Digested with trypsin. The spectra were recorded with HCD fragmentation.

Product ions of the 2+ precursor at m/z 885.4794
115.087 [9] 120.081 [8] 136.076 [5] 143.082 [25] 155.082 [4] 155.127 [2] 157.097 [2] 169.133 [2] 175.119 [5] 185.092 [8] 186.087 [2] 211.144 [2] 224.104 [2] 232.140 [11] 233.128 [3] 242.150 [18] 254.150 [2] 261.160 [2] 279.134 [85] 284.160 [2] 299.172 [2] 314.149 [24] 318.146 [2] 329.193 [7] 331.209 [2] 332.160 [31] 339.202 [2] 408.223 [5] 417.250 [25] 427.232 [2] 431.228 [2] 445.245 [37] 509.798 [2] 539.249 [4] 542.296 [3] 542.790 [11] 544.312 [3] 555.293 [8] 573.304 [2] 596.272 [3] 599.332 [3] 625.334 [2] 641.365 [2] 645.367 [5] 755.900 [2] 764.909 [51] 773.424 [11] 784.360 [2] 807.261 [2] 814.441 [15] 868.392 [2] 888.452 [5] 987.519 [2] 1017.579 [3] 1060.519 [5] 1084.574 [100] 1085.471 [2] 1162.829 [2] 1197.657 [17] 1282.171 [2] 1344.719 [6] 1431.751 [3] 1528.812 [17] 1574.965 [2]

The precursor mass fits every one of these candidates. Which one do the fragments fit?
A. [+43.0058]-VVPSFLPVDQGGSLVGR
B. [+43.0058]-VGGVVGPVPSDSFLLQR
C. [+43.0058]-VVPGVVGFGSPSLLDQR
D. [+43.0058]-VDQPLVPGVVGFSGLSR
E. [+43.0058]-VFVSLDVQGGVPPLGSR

A, namely [+43.0058]-VVPSFLPVDQGGSLVGR.

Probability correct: 0.99
Ion assignments:
mz,ion
115.087,a1
120.081,immonium F
143.082,b1
157.097,internal VG
175.119,y1
185.092,internal PS
186.087,internal QG
211.144,internal LP
232.140,y2
242.150,b2
261.160,internal FL
284.160,internal VPS
314.149,internal PSF-H2O
331.209,y3
332.160,internal PSF
339.202,b3
408.223,b4-H2O
431.228,internal VPSF
445.245,internal PSFL
542.296,internal PSFLP
542.790,y11²⁺
555.293,b5-H2O
573.304,b5
599.332,y12²⁺
641.365,internal PSFLPV
645.367,y7
755.900,y15-H2O²⁺
764.909,y15²⁺
773.424,y8
814.441,y16²⁺
888.452,y9
987.519,y10
1084.574,y11
1197.657,y12
1344.719,y13
1431.751,y14
1528.812,y15